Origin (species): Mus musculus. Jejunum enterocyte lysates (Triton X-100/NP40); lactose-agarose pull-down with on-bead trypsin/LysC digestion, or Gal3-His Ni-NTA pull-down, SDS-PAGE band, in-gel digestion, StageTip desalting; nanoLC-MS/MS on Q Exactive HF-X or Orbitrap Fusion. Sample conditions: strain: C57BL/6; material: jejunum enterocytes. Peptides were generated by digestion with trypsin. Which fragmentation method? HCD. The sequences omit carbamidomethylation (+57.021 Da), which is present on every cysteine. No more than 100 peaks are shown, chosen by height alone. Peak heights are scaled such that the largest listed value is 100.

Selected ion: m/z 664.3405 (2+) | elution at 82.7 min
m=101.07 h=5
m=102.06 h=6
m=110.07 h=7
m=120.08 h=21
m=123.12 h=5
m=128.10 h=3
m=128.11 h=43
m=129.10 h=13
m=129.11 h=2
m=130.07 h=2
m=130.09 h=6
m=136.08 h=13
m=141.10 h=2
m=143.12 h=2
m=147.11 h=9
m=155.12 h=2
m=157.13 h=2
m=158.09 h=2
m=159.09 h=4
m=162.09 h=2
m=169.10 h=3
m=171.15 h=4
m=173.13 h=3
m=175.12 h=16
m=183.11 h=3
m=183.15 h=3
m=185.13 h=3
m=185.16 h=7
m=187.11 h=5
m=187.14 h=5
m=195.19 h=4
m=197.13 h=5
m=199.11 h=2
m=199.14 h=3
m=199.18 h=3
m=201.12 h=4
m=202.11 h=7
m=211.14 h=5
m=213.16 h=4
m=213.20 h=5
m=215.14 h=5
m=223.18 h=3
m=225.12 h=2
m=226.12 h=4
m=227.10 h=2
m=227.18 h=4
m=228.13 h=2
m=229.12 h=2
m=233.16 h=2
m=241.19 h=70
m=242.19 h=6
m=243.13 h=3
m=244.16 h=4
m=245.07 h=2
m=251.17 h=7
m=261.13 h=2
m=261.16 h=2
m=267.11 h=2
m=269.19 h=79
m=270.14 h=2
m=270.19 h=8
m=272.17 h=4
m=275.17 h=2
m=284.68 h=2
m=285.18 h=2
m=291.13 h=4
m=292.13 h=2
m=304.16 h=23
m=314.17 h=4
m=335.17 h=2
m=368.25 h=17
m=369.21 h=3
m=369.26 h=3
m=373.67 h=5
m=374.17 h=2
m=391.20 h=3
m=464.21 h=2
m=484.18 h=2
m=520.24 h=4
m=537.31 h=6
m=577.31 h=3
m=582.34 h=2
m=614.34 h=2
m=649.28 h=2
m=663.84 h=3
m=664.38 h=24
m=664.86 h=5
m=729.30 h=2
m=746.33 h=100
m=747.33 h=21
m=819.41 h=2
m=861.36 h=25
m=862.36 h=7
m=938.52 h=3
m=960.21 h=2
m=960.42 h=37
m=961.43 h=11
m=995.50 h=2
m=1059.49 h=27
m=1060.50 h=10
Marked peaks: 746.33 = y6, 269.19 = b2, 241.19 = a2, 128.11 = a1, 960.42 = y8, 1059.49 = y9, 861.36 = y7, 304.16 = y2, 747.33 = y6 13C, 368.25 = b3, 175.12 = y1, 961.43 = y8 13C, 1060.50 = y9 13C, 270.19 = b2 13C, 862.36 = y7 13C, 251.17 = b2-H2O, 185.16 = int(LV-CO), 242.19 = a2 13C, 102.06 = imm E, 373.67 = y6²⁺, 213.16 = int(LV), 520.24 = y4, 314.17 = int(VVD), 171.15 = int(VV-CO), 199.14 = int(VV), 369.26 = b3 13C, 158.09 = y1-NH3, 227.10 = int(PE), 199.11 = int(PE-CO), 729.30 = y6-NH3, 129.11 = a1 13C, 649.28 = y5, 374.17 = y6²⁺ 13C
First choice: [+42.0106]-LLVVDPETDER [80%]
Neutral mass: 1326.666 Da